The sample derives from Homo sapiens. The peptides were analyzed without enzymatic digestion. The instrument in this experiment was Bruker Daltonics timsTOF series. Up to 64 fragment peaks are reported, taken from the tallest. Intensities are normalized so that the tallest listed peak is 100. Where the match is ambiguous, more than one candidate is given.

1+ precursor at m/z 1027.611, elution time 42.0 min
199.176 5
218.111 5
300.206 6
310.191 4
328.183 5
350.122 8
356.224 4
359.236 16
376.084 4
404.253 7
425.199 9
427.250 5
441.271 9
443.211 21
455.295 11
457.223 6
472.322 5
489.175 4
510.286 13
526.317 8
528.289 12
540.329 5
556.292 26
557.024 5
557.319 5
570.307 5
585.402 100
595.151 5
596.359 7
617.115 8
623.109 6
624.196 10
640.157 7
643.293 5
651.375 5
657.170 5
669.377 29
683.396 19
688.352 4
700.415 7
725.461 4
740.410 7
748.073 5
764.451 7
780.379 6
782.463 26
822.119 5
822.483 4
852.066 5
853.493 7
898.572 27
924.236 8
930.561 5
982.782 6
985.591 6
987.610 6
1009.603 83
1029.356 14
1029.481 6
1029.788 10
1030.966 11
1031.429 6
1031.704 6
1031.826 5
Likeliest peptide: EVVDLLLAR (prob. 0.99)
PTMs: none; Formula: C46H82N12O14; Intensity explained: 59%; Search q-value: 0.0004; Measured neutral mass: 1026.604 Da
Ions assigned:
m/z 585.402: y5
m/z 1009.603: parent-H2O
m/z 669.377: b6
m/z 898.572: y8
m/z 782.463: b7
m/z 556.292: b5
m/z 443.211: b4
m/z 683.396: y6-NH3
m/z 359.236: y3
m/z 455.295: y4-NH3
m/z 425.199: b4-H2O
m/z 441.271: internal VDLL
m/z 853.493: b8
m/z 700.415: y6
m/z 764.451: b7-H2O
m/z 651.375: b6-H2O
m/z 472.322: y4
m/z 328.183: b3
m/z 427.250: internal VVDL